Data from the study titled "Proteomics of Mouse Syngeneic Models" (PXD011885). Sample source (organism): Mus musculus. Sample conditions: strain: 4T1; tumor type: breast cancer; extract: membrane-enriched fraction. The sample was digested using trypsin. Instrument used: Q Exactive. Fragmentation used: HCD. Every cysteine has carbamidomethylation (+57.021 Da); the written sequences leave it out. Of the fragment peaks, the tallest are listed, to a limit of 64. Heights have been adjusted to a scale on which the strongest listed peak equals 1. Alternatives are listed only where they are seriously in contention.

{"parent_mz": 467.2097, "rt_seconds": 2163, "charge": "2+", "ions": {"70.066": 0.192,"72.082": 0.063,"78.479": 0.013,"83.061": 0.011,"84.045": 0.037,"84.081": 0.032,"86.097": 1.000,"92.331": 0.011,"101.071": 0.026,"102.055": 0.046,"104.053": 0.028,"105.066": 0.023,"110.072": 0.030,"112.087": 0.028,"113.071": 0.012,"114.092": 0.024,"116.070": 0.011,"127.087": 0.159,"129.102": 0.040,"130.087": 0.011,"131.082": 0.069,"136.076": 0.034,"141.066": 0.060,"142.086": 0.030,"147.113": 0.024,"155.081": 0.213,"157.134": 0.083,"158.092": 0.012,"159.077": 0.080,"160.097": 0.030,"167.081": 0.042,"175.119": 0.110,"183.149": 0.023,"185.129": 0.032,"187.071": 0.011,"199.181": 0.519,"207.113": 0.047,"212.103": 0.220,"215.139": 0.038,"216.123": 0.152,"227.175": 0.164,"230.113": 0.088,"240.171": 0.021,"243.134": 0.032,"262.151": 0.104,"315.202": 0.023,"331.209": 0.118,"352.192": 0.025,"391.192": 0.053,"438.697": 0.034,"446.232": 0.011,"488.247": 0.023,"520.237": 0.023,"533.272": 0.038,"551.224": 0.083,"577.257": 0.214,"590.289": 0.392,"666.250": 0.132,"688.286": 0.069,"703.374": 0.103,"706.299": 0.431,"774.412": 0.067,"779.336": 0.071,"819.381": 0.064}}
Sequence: GPLDCSER
P(correct): 0.99
Modifications: only the fixed ones
Elemental formula: C36H60N12O15S
Error: +2.9 ppm
Backbone bonds with an ion: 6 of 7
Taxon: Mus musculus
Ions assigned:
* 70.066 = Imm-P
* 84.045 = Imm-E-H2O
* 86.097 = Imm-L/I
* 102.055 = Imm-E
* 112.087 = Imm-R-NH3
* 127.087 = a2
* 155.081 = b2
* 158.092 = y1-NH3
* 175.119 = y1
* 240.171 = a3
* 391.192 = y3
* 438.697 = y7(2+)
* 551.224 = y4
* 666.250 = y5
* 779.336 = y6
Further peaks fit a co-eluting peptide: LLEGEESR, 2+, precursor 466.74. Ions: b2 227.175, y2 262.151, y4 520.237, y5 577.257, y6 706.299, y7 819.381